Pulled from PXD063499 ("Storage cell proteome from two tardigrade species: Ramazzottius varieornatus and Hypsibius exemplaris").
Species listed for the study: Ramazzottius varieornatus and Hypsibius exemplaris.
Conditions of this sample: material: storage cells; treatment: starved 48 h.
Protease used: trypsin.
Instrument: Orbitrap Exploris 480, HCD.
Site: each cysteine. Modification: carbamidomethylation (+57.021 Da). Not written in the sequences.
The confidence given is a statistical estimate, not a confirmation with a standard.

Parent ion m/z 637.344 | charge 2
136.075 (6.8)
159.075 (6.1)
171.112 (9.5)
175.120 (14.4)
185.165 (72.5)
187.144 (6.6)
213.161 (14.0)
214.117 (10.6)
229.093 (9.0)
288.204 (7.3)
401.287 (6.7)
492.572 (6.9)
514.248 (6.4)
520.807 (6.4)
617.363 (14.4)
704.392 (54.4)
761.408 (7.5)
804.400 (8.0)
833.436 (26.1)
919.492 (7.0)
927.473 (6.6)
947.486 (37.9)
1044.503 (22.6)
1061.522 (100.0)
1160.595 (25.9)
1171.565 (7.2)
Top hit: IVNNESSEILR [leaning, 65%] / IVNNESSEIIR [doubtful, 30%]
Explained peaks, assuming the first:
- 175.12: y1
- 185.17: a2
- 213.16: b2
- 229.09: int(NN)
- 288.20: y2
- 401.29: y3
- 617.36: y5
- 704.39: y6
- 833.44: y7
- 947.49: y8
- 1044.50: y9-NH3
- 1061.52: y9
- 1160.60: y10